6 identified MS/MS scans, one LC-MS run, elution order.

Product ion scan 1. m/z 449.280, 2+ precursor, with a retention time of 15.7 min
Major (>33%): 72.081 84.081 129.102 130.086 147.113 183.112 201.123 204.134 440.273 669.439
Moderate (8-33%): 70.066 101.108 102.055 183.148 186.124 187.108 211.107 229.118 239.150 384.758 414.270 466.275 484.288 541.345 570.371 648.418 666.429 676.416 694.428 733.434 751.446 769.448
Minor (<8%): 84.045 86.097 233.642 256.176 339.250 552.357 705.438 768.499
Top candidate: EVVRPIGK
Certainty: high
Labelled peaks: 70.07 [imm. P]; 72.08 [imm. V]; 84.05 [imm. E-18]; 84.08 [imm. K-17]; 86.10 [imm. L/I]; 101.11 [imm. K]; 102.06 [a1]; 129.10 [y1-18]; 130.09 [y1-17]; 147.11 [y1]; 186.12 [y2-18]; 187.11 [y2-17]; 201.12 [a2]; 204.13 [y2]; 211.11 [b2-18]; 229.12 [b2]; 233.64 [b4-18^2]; 256.18 [internal-VR]; 384.76 [y7^2]; 414.27 [y4]; 440.27 [parent-18^2]; 466.28 [b4-18]; 484.29 [b4]; 570.37 [y5]; 666.43 [a6]; 669.44 [y6]; 676.42 [b6-18]; 694.43 [b6]; 733.43 [b7-18]; 751.45 [b7]

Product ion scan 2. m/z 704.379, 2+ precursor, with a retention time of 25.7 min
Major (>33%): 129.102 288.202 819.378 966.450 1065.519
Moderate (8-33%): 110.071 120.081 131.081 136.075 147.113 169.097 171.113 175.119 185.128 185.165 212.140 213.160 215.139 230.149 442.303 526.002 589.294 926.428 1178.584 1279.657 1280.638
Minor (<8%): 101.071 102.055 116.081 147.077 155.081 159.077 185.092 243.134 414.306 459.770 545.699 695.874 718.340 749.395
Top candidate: KTIVFTEGEDLR
Certainty: high
Labelled peaks: 102.06 [imm. E]; 120.08 [imm. F]; 175.12 [y1]; 185.17 [internal-IV-28]; 212.14 [b2-18]; 213.16 [internal-IV]; 215.14 [internal-TI]; 230.15 [b2]; 288.20 [y2]; 414.31 [a4]; 442.30 [b4]; 589.29 [y5]; 695.87 [parent-17^2]; 718.34 [y6]; 819.38 [y7]; 966.45 [y8]; 1065.52 [y9]; 1178.58 [y10]; 1279.66 [y11]

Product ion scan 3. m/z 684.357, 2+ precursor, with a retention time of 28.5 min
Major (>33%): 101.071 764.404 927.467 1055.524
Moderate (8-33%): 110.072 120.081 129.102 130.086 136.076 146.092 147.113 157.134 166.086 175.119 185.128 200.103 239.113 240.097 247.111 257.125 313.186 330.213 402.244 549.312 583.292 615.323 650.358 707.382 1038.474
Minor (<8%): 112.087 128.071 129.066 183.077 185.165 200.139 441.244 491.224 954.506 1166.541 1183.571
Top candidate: IAQQYGGTFNLR
Certainty: high
Labelled peaks: 101.07 [imm. Q]; 112.09 [imm. R-17]; 120.08 [imm. F]; 136.08 [imm. Y]; 157.13 [a2]; 175.12 [y1]; 185.13 [b2]; 200.10 [internal-AQ]; 257.13 [internal-QQ]; 313.19 [b3]; 402.24 [y3]; 441.24 [b4]; 491.22 [internal-AQQY]; 549.31 [y4]; 583.29 [y10-18^2]; 650.36 [y5]; 707.38 [y6]; 764.40 [y7]; 927.47 [y8]; 1055.52 [y9]; 1183.57 [y10]

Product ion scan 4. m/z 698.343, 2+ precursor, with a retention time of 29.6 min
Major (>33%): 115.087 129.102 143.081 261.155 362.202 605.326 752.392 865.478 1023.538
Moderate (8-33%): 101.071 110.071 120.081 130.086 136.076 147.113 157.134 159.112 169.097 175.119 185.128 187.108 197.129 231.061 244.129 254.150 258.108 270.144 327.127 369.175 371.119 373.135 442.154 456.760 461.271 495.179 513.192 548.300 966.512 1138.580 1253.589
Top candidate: AADDGTLFGSVTNK
Certainty: high
Labelled peaks: 115.09 [a2]; 120.08 [imm. F]; 129.10 [y1-18]; 130.09 [y1-17]; 143.08 [b2]; 147.11 [y1]; 159.11 [internal-SV-28]; 169.10 [internal-SV-18]; 187.11 [internal-SV]; 231.06 [internal-DD]; 244.13 [y2-17]; 258.11 [b3]; 261.16 [y2]; 362.20 [y3]; 373.14 [b4]; 461.27 [y4]; 513.19 [b6-18]; 548.30 [y5]; 605.33 [y6]; 752.39 [y7]; 865.48 [y8]; 966.51 [y9]; 1023.54 [y10]; 1138.58 [y11]; 1253.59 [y12]

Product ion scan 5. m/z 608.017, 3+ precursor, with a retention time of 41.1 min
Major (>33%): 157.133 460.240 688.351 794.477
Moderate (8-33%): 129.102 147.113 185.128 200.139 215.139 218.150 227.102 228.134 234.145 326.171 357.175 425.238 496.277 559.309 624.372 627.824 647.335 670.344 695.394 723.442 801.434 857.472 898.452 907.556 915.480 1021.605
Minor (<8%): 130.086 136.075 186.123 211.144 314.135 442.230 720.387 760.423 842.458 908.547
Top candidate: IGKPLDVALNIEVPESK
Certainty: high
Labelled peaks: 129.10 [y1-18]; 130.09 [y1-17]; 147.11 [y1]; 157.13 [internal-AL-28]; 185.13 [internal-AL]; 186.12 [internal-GK]; 200.14 [internal-LN-28]; 211.14 [internal-PL]; 227.10 [internal-PE]; 228.13 [internal-LN]; 234.15 [y2]; 314.14 [internal-PES]; 326.17 [internal-PLD]; 357.18 [internal-NIE]; 425.24 [internal-PLDV]; 442.23 [y4-18]; 460.24 [y4]; 496.28 [internal-PLDVA]; 559.31 [y5]; 624.37 [b6]; 670.34 [y6-18]; 688.35 [y6]; 723.44 [b7]; 794.48 [b8]; 801.43 [y7]; 898.45 [y8-17]; 907.56 [b9]; 915.48 [y8]; 1021.61 [b10]

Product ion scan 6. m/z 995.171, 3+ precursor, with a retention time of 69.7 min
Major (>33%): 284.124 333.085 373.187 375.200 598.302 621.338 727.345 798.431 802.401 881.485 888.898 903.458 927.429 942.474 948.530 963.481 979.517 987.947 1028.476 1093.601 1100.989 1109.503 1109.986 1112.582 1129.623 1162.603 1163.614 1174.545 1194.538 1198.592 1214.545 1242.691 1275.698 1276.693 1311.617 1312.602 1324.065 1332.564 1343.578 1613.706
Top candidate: [Gln->pyro-Glu]-QGGMKIEAETGEEAAQKLAELLDKDNVL
Certainty: fairly high
Labelled peaks: 598.30 [b6]; 727.35 [b7]; 798.43 [y7-18]; 927.43 [b9]; 963.48 [b19^2]; 1028.48 [b10]; 1112.58 [y10-17]; 1129.62 [y10]; 1198.59 [b23^2]; 1214.55 [b12]; 1242.69 [y11]; 1311.62 [b25-17^2]; 1343.58 [b13]; 1613.71 [b16]

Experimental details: The study's record names Anaerostipes caccae and Pseudoramibacter alactolyticus. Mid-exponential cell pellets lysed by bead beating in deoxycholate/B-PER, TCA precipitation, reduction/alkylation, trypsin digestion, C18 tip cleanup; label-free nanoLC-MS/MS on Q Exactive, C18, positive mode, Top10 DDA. Sample conditions: material: cells; time: mid-exponential phase. The proteins had been digested by trypsin. MS instrument: Q Exactive | fragmentation: HCD.